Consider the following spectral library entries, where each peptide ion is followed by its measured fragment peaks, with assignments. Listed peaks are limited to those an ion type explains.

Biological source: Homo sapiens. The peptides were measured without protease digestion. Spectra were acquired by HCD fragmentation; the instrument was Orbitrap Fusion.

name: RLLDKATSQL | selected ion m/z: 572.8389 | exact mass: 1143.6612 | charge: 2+
498.303(1.000) "b4"
84.081(0.989) "immonium K-NH3"
86.096(0.914) "immonium L/I"
84.044(0.471) "immonium Q-NH3"
101.071(0.445) "immonium Q"
564.326(0.405) "p-NH3++"
243.134(0.335) "y2-NH3"
242.150(0.254) "y2-H2O"
481.277(0.243) "b4-NH3"
626.399(0.227) "b5"
132.102(0.211) "y1"
383.277(0.172) "b3"
340.216(0.159) "b6-H2O++"
780.472(0.150) "b7-H2O"
697.436(0.149) "b6"
498.779(0.139) "b9-NH3++"
867.505(0.136) "b8-H2O"
798.482(0.131) "b7"
669.442(0.119) "a6"
260.160(0.119) "y2"
507.292(0.115) "b9++"
885.515(0.114) "b8"
253.166(0.106) "b2-NH3"
270.193(0.098) "b2"
770.485(0.098) "a7"
355.281(0.096) "a3"
END
Confidence: 99%

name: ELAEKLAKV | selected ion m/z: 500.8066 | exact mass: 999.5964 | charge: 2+
84.081(1.000) "immonium K-NH3"
215.139(0.838) "a2"
491.801(0.822) "p-H2O++"
86.096(0.728) "immonium L/I"
442.266(0.401) "b8++"
758.477(0.356) "y7"
102.055(0.240) "a1"
246.182(0.189) "y2"
84.044(0.181) "immonium E-H2O"
243.134(0.163) "b2"
737.420(0.135) "b7-H2O"
558.398(0.111) "y5"
687.441(0.110) "y6"
118.086(0.109) "y1"
225.123(0.088) "b2-H2O"
755.430(0.085) "b7"
666.382(0.080) "b6-H2O"
317.219(0.079) "y3"
441.319(0.076) "int(KLAK)"
329.182(0.073) "int(AEK)"
101.107(0.068) "immonium K"
371.228(0.063) "y7-NH3++"
436.286(0.062) "y8++"
313.224(0.062) "int(KLA)"
430.303(0.057) "y4"
379.743(0.055) "y7++"
296.161(0.055) "b3-H2O"
883.523(0.051) "b8"
229.155(0.048) "y2-NH3"
314.171(0.047) "b3"
311.171(0.046) "int(AEK-H2O)"
684.392(0.042) "b6"
669.429(0.038) "y6-H2O"
END
Confidence: 99%